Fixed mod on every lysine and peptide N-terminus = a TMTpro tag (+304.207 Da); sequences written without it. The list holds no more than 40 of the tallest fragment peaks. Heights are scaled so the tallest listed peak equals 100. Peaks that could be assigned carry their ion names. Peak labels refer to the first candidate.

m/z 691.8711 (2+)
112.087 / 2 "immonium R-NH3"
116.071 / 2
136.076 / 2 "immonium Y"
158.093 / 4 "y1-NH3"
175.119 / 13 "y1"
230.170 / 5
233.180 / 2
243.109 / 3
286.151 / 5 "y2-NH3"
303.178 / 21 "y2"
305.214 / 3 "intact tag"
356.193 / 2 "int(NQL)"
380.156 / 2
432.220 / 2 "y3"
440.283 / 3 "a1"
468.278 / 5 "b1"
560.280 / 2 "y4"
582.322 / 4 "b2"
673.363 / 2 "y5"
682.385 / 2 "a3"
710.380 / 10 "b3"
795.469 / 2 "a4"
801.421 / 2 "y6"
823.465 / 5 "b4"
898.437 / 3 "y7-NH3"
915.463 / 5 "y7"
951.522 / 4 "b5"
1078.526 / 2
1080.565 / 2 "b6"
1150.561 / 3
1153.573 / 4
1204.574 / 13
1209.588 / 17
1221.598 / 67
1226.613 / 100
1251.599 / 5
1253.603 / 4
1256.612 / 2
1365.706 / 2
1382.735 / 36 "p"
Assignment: YNQLQEQR (confident)
Monoisotopic mass: 1381.7275 Da | Precursor error: +0.1 ppm | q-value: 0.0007 | Protein's organism: Homo sapiens | Residues the ladder does not order: none

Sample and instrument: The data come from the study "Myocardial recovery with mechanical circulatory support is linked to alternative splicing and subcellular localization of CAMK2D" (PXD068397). Biological source: Homo sapiens. The protease used was trypsin. Spectra from Q Exactive HF-X. Peaks come from MaxQuant's processed lists, in which most multiply charged fragments are given as 1+.